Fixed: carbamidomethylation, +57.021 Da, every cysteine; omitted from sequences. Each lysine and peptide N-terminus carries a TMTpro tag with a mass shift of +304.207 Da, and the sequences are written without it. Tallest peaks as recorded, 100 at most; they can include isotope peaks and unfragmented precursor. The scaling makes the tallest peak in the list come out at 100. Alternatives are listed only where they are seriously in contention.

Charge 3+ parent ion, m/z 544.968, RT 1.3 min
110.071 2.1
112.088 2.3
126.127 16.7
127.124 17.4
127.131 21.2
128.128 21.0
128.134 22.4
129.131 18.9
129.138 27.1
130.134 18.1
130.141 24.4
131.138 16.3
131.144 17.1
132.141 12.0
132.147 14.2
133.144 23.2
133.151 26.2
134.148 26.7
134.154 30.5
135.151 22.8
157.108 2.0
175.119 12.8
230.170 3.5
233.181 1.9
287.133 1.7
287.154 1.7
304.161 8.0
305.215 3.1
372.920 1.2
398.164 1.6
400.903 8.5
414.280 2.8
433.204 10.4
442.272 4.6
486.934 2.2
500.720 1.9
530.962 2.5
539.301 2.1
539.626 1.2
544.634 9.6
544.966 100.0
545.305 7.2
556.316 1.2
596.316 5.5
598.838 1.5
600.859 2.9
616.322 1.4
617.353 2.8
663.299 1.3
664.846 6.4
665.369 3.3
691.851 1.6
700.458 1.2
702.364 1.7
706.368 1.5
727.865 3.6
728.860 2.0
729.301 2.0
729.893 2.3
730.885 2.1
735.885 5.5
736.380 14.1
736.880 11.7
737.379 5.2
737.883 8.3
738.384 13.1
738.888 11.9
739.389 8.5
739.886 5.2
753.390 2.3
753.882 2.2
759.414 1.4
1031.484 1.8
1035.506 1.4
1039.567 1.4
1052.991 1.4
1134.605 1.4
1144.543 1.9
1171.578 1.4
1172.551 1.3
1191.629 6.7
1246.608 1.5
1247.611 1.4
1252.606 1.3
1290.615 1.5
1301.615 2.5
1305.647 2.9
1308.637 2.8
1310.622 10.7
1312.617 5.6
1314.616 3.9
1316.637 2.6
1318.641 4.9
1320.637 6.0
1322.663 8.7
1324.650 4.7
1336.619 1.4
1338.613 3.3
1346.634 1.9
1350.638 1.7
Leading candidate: HGGPKDEER, probability 99%
Elemental formula: C57[13C]14H115N17[15N]4O22; Monoisotopic mass: 1631.8877 Da; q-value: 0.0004; Protein's organism: Homo sapiens; Precursor neutral mass: 1631.882 Da
Peak identities:
mz,ion
110.071,imm. H
112.088,imm. R-NH3
126.127,tag reporter
127.124,tag reporter
127.131,tag reporter
128.128,tag reporter
128.134,tag reporter
129.131,tag reporter
129.138,tag reporter
130.134,tag reporter
130.141,tag reporter
131.138,tag reporter
131.144,tag reporter
132.141,tag reporter
132.147,tag reporter
133.144,tag reporter
133.151,tag reporter
134.148,tag reporter
134.154,tag reporter
135.151,tag reporter
157.108,y1-H2O
175.119,y1
287.133,y2-NH3
304.161,y2
305.215,whole tag
414.280,a1
433.204,y3
442.272,b1
539.301,y6^2
544.966,precursor^3
545.305,precursor^3 isotope
556.316,b3
596.316,y8^2
600.859,b6^2
665.369,b7^2
729.893,b8^2
1134.605,y7
1191.629,y8

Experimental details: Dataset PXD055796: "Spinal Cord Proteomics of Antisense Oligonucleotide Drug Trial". The sample was sourced from Homo sapiens. Proteolytic enzyme: trypsin. Mass spectrometer Orbitrap Astral, fragmentation HCD.